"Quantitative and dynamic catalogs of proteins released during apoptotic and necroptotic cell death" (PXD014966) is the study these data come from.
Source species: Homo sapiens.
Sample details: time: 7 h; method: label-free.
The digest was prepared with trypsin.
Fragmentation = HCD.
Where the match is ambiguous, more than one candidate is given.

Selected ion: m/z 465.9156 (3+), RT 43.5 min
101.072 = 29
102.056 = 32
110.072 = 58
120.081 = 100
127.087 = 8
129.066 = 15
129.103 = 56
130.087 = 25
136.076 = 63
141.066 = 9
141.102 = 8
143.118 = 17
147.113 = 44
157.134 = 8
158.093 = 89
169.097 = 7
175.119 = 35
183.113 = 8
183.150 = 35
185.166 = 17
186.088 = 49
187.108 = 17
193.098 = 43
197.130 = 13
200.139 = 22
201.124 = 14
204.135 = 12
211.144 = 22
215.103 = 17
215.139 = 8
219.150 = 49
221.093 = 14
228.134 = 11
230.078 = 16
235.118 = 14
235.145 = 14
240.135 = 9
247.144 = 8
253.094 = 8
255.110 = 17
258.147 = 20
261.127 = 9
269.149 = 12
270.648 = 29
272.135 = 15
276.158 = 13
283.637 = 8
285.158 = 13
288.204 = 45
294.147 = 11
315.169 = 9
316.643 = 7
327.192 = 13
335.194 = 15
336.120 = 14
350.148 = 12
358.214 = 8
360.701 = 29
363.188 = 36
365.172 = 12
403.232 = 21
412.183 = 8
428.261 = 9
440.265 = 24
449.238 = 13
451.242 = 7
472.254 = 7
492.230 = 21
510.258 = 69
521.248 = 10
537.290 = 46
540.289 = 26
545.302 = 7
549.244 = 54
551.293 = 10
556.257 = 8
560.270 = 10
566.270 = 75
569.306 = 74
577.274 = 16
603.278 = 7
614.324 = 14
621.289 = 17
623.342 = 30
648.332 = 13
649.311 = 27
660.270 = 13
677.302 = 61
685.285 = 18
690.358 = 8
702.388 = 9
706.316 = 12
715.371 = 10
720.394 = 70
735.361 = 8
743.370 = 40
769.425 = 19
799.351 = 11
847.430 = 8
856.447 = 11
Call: [Carbamidomethyl]-RTLEGELHDLR
Conf.: 0.35
Assigned peaks:
y1	175.12
y2	288.20
y3	403.23
y4	540.29
y4++	270.65
y5++	327.19
b2++	158.09
b3	428.26
b5	614.32
b6	743.37
b7	856.45
b6-H2O++	363.19
a6	715.37
E immonium	102.06
H immonium	110.07